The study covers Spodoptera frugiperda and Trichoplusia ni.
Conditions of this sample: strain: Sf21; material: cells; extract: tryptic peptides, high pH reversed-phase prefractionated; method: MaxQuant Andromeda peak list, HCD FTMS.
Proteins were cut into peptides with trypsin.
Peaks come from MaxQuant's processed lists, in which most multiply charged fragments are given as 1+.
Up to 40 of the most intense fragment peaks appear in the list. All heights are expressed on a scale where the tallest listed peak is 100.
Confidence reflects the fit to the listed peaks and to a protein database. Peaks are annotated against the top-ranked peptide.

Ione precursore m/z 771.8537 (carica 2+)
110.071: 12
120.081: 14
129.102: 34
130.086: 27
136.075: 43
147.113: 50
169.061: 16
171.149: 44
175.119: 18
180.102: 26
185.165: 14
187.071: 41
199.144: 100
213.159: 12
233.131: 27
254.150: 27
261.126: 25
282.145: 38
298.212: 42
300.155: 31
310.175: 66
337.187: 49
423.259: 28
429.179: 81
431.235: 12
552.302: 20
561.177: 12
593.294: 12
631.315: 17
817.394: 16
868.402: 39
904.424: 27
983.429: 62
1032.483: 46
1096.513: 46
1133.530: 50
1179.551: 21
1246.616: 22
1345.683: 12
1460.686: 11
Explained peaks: [(129.102, "y1-H2O+"), (130.086, "y1-NH3+"), (136.075, "immonium Y"), (147.113, "y1+"), (169.061, "b2-H2O+"), (187.071, "b2+"), (233.131, "internal-LM(+15.99)-CO"), (261.126, "internal-LM(+15.99)"), (282.145, "b3-H2O+"), (300.155, "b3+"), (310.175, "y2+"), (423.259, "y3+"), (429.179, "b4-H2O+"), (431.235, "internal-GLM(+15.99)L"), (552.302, "y4+"), (868.402, "y7+"), (983.429, "y8+"), (1096.513, "y9+"), (1179.551, "y10-CH4SO+")]
Candidate: EGLM(+15.99)LDSNDELYK - 99%
Formula: C65H103N15O26S
Calculated monoisotopic mass: 1541.6919 Da
Share of listed intensity explained: 55%
Bond coverage: 9 of 12
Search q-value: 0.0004
Measured neutral mass: 1541.693 Da